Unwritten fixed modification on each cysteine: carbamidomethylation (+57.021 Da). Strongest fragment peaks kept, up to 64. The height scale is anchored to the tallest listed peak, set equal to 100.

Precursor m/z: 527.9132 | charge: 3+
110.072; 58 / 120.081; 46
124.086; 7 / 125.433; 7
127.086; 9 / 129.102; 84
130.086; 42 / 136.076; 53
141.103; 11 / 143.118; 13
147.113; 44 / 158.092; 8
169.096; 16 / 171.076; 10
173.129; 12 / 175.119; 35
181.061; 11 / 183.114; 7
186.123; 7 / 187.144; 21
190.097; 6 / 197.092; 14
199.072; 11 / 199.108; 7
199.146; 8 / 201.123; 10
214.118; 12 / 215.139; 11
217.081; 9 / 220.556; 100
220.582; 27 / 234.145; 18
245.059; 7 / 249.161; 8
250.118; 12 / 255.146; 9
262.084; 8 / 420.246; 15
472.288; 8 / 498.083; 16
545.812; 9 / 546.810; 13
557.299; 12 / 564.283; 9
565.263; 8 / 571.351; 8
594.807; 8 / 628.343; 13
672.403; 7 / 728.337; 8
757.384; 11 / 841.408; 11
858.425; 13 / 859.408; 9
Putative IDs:
1. VNM[Oxidation]SEFTEAHSVSK | 99%
Molecular formula: C66H104N18O25S | Error: +2.3 ppm | Intensity explained: 42% | Bonds covered: 8 of 13 | Source protein: Heat shock protein 101 (PF3D7_1116800, Q8IIJ8) | Residues: 665-678 | Taxon: Plasmodium falciparum | Precursor neutral mass: 1580.718 Da | Stretches of unproven order: V1-N2, M3-F6, S11-V12
Ion assignments:
y1: 147.113
y2: 234.145
y4: 420.246
y5: 557.299
y6: 628.343
y7: 757.384
y8: 858.425
b2: 214.118
y1-18: 129.102
y1-17: 130.086
y8-17: 841.408
b2-17: 197.092
a2: 186.123
imm H: 110.072
imm F: 120.081

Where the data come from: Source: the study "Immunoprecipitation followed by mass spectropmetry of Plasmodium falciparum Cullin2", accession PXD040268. The analysed material came from Plasmodium falciparum 3D7. Recorded for this sample: material: asexual blood-stage parasites (saponin-isolated); genotype: PfCullin-2-cDDHA knock-in (HA-tagged); treatment: bait PfCullin-2-HA; extract: anti-HA immunoprecipitate. Proteolytic enzyme: trypsin. Which instrument and fragmentation? Q Exactive HF and HCD.